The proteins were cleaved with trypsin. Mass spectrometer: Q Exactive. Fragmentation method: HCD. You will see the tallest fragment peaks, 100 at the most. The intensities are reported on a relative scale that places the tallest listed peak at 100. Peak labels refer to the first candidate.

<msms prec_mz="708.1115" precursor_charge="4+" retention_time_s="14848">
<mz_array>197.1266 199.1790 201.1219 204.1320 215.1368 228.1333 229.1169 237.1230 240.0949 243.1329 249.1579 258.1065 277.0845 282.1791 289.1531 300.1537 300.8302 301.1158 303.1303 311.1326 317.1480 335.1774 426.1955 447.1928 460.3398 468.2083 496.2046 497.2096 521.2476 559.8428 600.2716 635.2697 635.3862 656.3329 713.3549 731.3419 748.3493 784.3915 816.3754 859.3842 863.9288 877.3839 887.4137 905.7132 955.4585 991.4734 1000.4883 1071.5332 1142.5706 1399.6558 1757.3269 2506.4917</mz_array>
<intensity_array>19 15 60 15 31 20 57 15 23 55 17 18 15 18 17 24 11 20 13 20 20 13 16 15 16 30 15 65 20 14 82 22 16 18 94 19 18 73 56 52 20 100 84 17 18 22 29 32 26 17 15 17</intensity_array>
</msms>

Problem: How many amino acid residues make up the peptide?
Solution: 26 residues in total.

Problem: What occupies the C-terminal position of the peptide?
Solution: K, lysine.

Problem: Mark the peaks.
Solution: 204.1320 [y2]; 335.1774 [y3]; 521.2476 [y4]; 816.3754 [y7]; 887.4137 [y8]; 1000.4883 [y9]; 1071.5332 [y10]; 1142.5706 [y11]; 1399.6558 [y13]; 863.9288 [y16++]; 277.0845 [b2]; 635.2697 [b6]; 748.3493 [b7]; 877.3839 [b8]; 859.3842 [b8-H2O]; 300.1537 [int. GLE]

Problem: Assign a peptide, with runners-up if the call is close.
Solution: M(ox)ESTLGLEIIEVVEQAAIASAHWMGK [99%]

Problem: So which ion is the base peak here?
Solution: The ion b8 accounts for m/z 877.3839: the first 8 residues (MESTLGLE), charge 1+.

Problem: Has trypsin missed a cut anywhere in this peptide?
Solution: Zero.

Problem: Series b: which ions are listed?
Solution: b2, b6, b7 and b8.

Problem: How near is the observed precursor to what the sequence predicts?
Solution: m/z calculated: 708.1095. Resulting error: +2.8 ppm.